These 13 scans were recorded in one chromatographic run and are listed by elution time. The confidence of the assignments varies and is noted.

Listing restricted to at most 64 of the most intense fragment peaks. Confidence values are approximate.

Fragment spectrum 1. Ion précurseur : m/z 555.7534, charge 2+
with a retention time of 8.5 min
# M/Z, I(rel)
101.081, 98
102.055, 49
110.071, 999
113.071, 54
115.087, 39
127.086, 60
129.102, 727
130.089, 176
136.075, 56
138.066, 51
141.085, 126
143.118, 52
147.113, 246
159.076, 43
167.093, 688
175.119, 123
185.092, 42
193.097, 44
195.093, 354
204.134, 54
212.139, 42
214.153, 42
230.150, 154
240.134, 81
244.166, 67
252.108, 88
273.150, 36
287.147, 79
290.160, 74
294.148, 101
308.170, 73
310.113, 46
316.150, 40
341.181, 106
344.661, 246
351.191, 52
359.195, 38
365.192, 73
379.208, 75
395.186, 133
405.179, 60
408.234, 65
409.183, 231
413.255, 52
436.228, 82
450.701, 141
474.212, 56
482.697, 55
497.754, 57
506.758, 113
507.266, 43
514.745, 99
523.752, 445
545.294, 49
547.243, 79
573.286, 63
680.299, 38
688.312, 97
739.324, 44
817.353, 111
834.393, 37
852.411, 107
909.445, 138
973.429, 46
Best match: HGLAH(cam)DEM(ox)K (55%) or H(cam)GLAHDEM(ox)K (5%)
Observed mass: 1109.492 Da
Annotated peaks for the leading candidate:
* 110.07 = Imm-H
* 129.10 = y1-H2O
* 167.09 = a2
* 523.75 = parent-CH4SO++
* 147.11 = y1
* 344.66 = b6++
* 409.18 = b7++
* 230.15 = y2-CH4SO
* 817.35 = b7
* 852.41 = y7-CH4SO
* 294.15 = y2
* 688.31 = b6
* 436.23 = int. GLAH(cam)
* 287.15 = b5++
* 547.24 = parent-NH3++
* 379.21 = b4
* 290.16 = b3-H2O
* 308.17 = b3
* 573.29 = b5
* 405.18 = y3-H2O
* 482.70 = b8++
* 102.06 = Imm-E
* 545.29 = a5
* 310.11 = int. H(cam)D
* 973.43 = y8

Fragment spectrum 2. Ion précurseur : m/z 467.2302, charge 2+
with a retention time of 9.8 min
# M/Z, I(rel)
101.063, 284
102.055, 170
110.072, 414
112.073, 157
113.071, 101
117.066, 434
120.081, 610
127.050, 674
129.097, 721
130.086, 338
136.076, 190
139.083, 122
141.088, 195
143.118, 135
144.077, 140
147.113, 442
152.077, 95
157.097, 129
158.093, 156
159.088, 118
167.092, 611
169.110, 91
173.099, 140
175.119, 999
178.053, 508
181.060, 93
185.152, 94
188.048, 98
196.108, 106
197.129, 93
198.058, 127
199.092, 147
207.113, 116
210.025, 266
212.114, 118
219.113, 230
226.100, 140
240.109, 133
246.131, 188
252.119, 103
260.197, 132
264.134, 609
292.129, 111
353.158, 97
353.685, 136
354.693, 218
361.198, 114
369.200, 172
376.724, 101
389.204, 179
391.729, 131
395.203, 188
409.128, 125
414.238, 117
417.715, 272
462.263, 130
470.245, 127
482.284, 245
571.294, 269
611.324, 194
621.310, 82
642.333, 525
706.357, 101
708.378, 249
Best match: (cam)-SFATASHR (85%)
Elemental formula: C39H60N14O13 | Theoretical neutral mass: 932.4464 Da | Mass error: -0.6 ppm | Matched intensity: 30% | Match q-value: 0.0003 | Protein match: Bcl-2-associated transcription factor 1 (BCLAF1, Q9NYF8) | Residues: 422-429 | Protein's organism: Homo sapiens | Observed mass: 932.446 Da | Residues the ladder does not order: A5-H7
Annotated peaks:
* 175.12 = y1
* 120.08 = Imm-F
* 264.13 = a2
* 642.33 = y6
* 117.07 = a1
* 110.07 = Imm-H
* 571.29 = y5
* 395.20 = y7++
* 158.09 = y1-NH3
* 470.25 = y4
* 292.13 = b2

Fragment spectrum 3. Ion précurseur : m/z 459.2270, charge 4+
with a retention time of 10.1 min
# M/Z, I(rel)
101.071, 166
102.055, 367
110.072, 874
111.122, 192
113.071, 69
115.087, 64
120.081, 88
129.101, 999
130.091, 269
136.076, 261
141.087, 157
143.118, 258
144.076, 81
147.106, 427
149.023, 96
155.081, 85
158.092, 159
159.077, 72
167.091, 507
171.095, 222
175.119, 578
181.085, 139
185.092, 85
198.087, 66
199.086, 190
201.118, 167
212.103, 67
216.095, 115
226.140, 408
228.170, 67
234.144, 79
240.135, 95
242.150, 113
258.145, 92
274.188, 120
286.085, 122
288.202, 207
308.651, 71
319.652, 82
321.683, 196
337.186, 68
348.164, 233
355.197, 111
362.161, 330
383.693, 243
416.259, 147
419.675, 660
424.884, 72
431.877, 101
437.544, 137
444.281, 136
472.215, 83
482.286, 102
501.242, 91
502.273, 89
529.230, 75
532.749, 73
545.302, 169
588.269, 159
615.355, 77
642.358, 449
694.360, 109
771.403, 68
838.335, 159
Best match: RGEEGH(cam)DPKEPEQLR (55%) or (cam)-RGEEGHDPKEPEQLR (15%)
Observed mass: 1832.879 Da
Annotated peaks for the leading candidate:
* 110.07 = Imm-H
* 419.68 = b7++
* 175.12 = y1
* 642.36 = y5
* 102.06 = Imm-E
* 362.16 = b6++
* 288.20 = y2
* 321.68 = y5++
* 545.30 = y4
* 101.07 = Imm-Q
* 158.09 = y1-NH3
* 838.34 = b7
* 416.26 = y3
* 355.20 = int. PKE
* 501.24 = a5
* 472.22 = b4
* 529.23 = b5
* 337.19 = int. PKE-H2O
* 771.40 = y6

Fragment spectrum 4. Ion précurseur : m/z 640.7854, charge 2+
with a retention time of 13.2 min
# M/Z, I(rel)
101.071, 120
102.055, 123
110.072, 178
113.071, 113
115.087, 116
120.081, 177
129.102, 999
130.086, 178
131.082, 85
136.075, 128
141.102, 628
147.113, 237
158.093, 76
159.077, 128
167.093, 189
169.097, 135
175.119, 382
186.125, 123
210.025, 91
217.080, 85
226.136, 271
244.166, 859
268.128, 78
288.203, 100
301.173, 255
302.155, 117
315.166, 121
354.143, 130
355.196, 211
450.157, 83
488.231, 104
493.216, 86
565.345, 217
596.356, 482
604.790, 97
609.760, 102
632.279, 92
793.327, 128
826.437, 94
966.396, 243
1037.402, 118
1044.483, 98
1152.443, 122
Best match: (cam)-KESEFDDEPK (20%) or K(cam)ESEFDDEPK (15%)
Observed mass: 1279.556 Da
Annotated peaks for the leading candidate:
* 129.10 = y1-H2O
* 244.17 = y2
* 966.40 = y8
* 147.11 = y1
* 355.20 = y3-H2O
* 130.09 = y1-NH3
* 120.08 = Imm-F
* 793.33 = b6
* 102.06 = Imm-E
* 186.13 = b1
* 315.17 = b2
* 1037.40 = b8
* 488.23 = y4
* 632.28 = parent-NH3++

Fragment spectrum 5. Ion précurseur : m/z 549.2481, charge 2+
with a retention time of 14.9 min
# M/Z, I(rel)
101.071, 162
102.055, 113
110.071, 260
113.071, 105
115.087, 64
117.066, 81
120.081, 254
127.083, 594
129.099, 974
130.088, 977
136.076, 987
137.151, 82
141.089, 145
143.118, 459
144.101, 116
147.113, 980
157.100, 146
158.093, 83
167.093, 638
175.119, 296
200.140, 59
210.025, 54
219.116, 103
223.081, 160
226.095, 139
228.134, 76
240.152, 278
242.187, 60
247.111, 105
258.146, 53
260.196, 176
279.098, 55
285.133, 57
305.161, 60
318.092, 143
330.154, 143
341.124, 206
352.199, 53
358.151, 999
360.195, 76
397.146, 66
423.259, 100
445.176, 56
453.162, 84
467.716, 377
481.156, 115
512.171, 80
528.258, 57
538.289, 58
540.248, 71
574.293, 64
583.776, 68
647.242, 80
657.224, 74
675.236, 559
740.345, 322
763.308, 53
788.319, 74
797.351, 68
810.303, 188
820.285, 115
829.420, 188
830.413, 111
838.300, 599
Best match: YH(cam)SDDYIK (75%)
Observed mass: 1096.482 Da
Annotated peaks:
* 358.15 = b2
* 136.08 = Imm-Y
* 147.11 = y1
* 130.09 = y1-NH3
* 838.30 = b6
* 675.24 = b5
* 467.72 = y7++
* 740.35 = y6
* 110.07 = Imm-H
* 810.30 = a6
* 260.20 = y2
* 318.09 = int. SDD
* 330.15 = a2
* 481.16 = int. SDDY
* 820.29 = b6-H2O
* 423.26 = y3
* 512.17 = int. H(cam)SDD
* 647.24 = a5
* 657.22 = b5-H2O
* 540.25 = parent-H2O++
* 397.15 = int. H(cam)SD
* 242.19 = y2-H2O
* 538.29 = y4
* 279.10 = int. DY

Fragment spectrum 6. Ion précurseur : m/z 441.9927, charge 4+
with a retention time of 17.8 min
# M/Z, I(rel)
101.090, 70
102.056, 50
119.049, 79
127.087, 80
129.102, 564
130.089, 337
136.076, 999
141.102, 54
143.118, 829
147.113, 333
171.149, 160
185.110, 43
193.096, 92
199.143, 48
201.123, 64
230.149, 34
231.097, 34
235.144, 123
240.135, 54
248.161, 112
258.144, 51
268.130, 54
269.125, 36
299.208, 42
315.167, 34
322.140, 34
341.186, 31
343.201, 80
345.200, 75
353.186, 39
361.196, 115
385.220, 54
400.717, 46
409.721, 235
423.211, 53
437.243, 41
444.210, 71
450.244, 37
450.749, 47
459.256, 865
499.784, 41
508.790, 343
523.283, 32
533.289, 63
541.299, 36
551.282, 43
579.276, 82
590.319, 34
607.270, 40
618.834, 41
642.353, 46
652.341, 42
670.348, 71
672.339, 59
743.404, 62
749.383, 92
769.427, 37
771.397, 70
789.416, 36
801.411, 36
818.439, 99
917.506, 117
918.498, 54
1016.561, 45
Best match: (cam)-LKETGYVVERPSTTK (65%) or LK(cam)ETGYVVERPSTTK (10%)
Observed mass: 1763.942 Da
Annotated peaks for the leading candidate:
* 136.08 = Imm-Y
* 459.26 = y8++
* 143.12 = a1
* 129.10 = y1-H2O
* 508.79 = y9++
* 130.09 = y1-NH3
* 147.11 = y1
* 409.72 = y7++
* 171.15 = int. VV-CO
* 917.51 = y8
* 248.16 = y2
* 818.44 = y7
* 749.38 = b6
* 345.20 = y6++
* 533.29 = y5
* 385.22 = int. VER
* 141.10 = b2-H2O++
* 258.14 = y5-H2O++
* 102.06 = Imm-E
* 199.14 = int. VV
* 400.72 = y7-H2O++
* 299.21 = b2
* 618.83 = y11++
* 499.78 = y9-H2O++
* 789.42 = y14-NH3++
* 801.41 = y7-NH3
* 322.14 = int. TGY
* 230.15 = y2-H2O
* 590.32 = y10++
* 231.10 = int. ET

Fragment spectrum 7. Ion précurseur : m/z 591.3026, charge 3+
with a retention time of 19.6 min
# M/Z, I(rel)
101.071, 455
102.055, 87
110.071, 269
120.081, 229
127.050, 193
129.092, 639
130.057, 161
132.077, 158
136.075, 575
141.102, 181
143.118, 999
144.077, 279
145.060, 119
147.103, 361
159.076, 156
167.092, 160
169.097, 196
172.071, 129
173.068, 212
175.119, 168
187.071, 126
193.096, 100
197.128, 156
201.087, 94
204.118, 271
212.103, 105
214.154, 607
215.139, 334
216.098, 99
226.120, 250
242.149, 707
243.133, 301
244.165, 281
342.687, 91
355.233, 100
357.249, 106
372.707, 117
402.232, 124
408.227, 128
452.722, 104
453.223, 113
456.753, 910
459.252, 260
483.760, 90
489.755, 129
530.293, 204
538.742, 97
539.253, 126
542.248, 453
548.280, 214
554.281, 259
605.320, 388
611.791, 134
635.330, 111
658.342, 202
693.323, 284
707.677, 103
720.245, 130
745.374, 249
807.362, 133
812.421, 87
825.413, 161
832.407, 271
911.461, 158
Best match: (cam)-LALSQNQQSSGAAGPTGK (70%)
Observed mass: 1770.886 Da
Annotated peaks:
* 143.12 = a1
* 242.15 = b2
* 214.15 = a2
* 101.07 = Imm-Q
* 832.41 = y10
* 459.25 = y5
* 745.37 = y9
* 530.29 = y6
* 658.34 = y8
* 402.23 = y4
* 355.23 = b3
* 216.10 = int. SGA
* 812.42 = b7

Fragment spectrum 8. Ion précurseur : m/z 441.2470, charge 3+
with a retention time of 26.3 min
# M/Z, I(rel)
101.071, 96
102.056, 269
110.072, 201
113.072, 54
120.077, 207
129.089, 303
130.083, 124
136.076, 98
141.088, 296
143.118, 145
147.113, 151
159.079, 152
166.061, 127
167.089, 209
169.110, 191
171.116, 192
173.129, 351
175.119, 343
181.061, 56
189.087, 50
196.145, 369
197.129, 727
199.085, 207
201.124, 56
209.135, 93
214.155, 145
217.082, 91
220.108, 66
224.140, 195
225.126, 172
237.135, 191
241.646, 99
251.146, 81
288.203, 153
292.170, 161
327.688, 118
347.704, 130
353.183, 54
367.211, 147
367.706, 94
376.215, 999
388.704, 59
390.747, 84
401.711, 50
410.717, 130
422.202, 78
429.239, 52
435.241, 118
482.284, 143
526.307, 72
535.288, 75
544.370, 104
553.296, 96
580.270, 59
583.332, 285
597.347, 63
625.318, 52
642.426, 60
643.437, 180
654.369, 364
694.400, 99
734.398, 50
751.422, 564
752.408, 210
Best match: QLESLPATH(cam)IR (90%)
Elemental formula: C57H96N18O18 | Theoretical neutral mass: 1320.7150 Da | Mass error: +3.2 ppm | Matched intensity: 48% | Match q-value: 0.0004 | Protein match: Metastasis-associated protein MTA1 (MTA1, Q13330) | Residues: 113-123 | Protein's organism: Homo sapiens | Observed mass: 1320.719 Da | Residues the ladder does not order: Q1-L5
Annotated peaks:
* 376.22 = y6++
* 751.42 = y6
* 654.37 = y5
* 173.13 = int. SL-CO
* 175.12 = y1
* 583.33 = y4
* 102.06 = Imm-E
* 110.07 = Imm-H
* 224.14 = b2-H2O
* 225.13 = b2-NH3
* 292.17 = y4++
* 288.20 = y2
* 367.21 = y6-H2O++
* 214.16 = a2
* 482.28 = y3
* 435.24 = parent-H2O+++
* 327.69 = y5++
* 241.65 = y3++
* 101.07 = a1
* 553.30 = b5-H2O
* 217.08 = int. ES
* 201.12 = int. SL
* 353.18 = b3-H2O
* 734.40 = y6-NH3
* 189.09 = int. ES-CO

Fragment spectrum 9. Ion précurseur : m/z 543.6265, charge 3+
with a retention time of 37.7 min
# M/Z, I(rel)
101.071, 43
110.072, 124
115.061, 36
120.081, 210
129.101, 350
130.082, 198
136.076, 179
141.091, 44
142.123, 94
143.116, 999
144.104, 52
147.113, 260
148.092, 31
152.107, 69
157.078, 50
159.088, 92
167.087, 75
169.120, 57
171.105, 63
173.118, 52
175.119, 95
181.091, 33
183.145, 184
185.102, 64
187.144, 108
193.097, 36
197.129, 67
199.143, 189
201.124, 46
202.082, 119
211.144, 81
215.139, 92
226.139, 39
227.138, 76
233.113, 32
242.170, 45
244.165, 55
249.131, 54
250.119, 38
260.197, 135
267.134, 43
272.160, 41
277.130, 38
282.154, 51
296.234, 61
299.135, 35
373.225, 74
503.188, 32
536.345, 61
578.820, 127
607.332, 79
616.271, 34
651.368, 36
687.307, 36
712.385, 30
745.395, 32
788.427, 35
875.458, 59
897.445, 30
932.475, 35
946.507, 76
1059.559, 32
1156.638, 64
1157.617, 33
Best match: no reliable match
Observed mass: 1627.858 Da

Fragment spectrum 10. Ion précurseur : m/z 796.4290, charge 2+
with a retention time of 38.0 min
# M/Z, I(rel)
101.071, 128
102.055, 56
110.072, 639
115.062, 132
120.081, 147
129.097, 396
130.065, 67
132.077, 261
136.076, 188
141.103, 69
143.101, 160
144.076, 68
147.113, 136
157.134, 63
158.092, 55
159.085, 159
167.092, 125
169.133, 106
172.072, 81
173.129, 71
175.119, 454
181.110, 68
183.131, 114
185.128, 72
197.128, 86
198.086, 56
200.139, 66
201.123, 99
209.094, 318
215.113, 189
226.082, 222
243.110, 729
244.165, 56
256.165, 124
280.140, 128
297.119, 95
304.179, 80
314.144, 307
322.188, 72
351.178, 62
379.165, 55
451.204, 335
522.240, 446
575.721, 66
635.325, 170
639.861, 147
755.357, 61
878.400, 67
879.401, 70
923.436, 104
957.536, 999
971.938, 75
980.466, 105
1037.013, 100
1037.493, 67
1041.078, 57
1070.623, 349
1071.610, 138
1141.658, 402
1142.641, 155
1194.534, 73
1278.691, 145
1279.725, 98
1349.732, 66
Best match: (cam)-NAAHALPTTLGALER (75%)
Observed mass: 1590.843 Da
Annotated peaks:
* 957.54 = y9
* 243.11 = b2
* 110.07 = Imm-H
* 175.12 = y1
* 522.24 = b5
* 1141.66 = y11
* 1070.62 = y10
* 451.20 = b4
* 314.14 = b3
* 226.08 = b2-NH3
* 215.11 = a2
* 635.33 = b6
* 639.86 = y12++
* 280.14 = int. AAH
* 297.12 = b3-NH3
* 172.07 = b1
* 185.13 = int. AL
* 322.19 = int. HAL
* 144.08 = a1
* 157.13 = int. AL-CO
* 351.18 = int. AAHA
* 102.06 = Imm-E
* 158.09 = y1-NH3

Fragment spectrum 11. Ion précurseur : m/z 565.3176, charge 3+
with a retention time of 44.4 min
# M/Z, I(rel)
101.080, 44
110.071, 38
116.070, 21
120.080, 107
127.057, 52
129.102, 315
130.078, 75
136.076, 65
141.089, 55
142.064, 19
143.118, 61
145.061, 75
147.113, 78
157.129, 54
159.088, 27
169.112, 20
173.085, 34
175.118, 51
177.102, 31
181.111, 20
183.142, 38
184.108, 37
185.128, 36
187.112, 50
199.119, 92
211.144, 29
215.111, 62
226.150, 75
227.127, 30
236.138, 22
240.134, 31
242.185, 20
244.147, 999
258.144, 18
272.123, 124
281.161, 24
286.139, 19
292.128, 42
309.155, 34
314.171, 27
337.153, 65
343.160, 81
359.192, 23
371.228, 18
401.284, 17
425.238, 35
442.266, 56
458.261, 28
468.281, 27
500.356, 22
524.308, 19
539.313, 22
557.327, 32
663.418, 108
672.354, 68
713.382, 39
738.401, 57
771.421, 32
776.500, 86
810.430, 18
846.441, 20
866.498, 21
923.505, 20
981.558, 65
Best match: (cam)-DVAIKEPLVDVVDPK (70%)
Observed mass: 1692.931 Da
Annotated peaks:
* 129.10 = y1-H2O
* 272.12 = b2
* 343.16 = b3
* 147.11 = y1
* 145.06 = a1
* 672.35 = y6
* 981.56 = y9
* 713.38 = b6
* 557.33 = y5
* 771.42 = y7
* 458.26 = y4
* 359.19 = y3
* 539.31 = y5-H2O
* 866.50 = y8-H2O
* 810.43 = b7

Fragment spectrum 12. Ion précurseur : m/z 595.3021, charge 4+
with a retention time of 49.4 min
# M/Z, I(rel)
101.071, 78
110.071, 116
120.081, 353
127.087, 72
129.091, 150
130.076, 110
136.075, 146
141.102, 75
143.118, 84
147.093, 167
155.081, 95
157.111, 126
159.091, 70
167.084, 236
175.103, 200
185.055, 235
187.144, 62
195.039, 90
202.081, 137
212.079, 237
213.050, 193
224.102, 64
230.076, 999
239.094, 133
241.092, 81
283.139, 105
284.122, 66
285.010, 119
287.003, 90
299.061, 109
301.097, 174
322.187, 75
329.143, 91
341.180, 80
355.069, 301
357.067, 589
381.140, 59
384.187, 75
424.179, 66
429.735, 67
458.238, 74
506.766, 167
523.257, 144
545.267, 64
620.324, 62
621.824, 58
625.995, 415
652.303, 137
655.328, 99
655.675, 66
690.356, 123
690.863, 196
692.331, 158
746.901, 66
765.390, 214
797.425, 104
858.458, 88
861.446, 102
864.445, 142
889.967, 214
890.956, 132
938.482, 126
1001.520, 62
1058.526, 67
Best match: DNVSSPGGATIHALH(cam)VLESGGFR (65%) or DNVSSPGGATIH(cam)ALHVLESGGFR (10%)
Observed mass: 2377.179 Da
Annotated peaks for the leading candidate:
* 230.08 = b2
* 626.00 = y18+++
* 120.08 = Imm-F
* 765.39 = y7
* 889.97 = y17++
* 690.86 = y12++ isotope
* 213.05 = b2-NH3
* 523.26 = y5
* 864.45 = y8
* 652.30 = y6
* 202.08 = a2
* 938.48 = y18++
* 690.36 = y12++
* 110.07 = Imm-H
* 283.14 = int. PGGA
* 797.43 = y14++
* 861.45 = y16++
* 155.08 = int. PG
* 329.14 = b3
* 384.19 = int. PGGAT
* 322.19 = y2
* 127.09 = int. PG-CO
* 1058.53 = y9
* 746.90 = y13++
* 621.82 = y11++

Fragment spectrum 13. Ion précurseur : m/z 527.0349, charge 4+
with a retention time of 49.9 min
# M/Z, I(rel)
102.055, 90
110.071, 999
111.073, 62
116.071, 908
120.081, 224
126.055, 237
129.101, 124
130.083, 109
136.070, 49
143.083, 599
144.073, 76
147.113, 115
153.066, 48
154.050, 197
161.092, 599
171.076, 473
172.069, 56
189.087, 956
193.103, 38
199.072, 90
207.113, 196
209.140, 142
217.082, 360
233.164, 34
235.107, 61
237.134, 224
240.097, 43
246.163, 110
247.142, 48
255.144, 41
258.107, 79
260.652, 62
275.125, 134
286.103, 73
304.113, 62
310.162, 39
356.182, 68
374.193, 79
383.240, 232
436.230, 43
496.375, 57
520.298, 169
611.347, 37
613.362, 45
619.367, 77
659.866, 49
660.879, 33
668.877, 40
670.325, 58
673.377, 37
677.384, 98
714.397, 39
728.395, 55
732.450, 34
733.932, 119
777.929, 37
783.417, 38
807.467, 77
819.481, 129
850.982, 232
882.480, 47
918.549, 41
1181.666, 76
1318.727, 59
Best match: STSESFIQH(cam)IVSLVHHVK (75%)
Observed mass: 2104.110 Da
Annotated peaks:
* 110.07 = Imm-H
* 189.09 = b2
* 161.09 = a2
* 171.08 = b2-H2O
* 217.08 = int. SE
* 383.24 = y3
* 850.98 = y14++
* 120.08 = Imm-F
* 237.13 = int. VH
* 207.11 = int. SF-CO
* 520.30 = y4
* 209.14 = int. VH-CO
* 275.13 = int. HH
* 819.48 = y7
* 129.10 = y1-H2O
* 733.93 = y12++
* 147.11 = y1
* 677.38 = y11++
* 199.07 = int. SE-H2O
* 102.06 = Imm-E
* 374.19 = int. VHH
* 258.11 = b3-H2O
* 807.47 = y13++
* 619.37 = y5
* 286.10 = int. SES-H2O
* 260.65 = y4++
* 304.11 = int. SES
* 235.11 = int. SF
* 613.36 = y10++
* 436.23 = int. IQH(cam)
* 918.55 = y8
* 668.88 = y11-NH3++
* 732.45 = y6

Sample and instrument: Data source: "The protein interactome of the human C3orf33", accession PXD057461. Organism(s): Homo sapiens. The study maps the protein interaction partners of the poorly characterised human protein C3orf33. U2OS cells stably expressing C3orf33 with an N-terminal or C-terminal 3xFlag tag were used for anti-Flag affinity purification followed by mass spectrometry. The protein sample was treated with trypsin for digestion. Instrument: Q Exactive.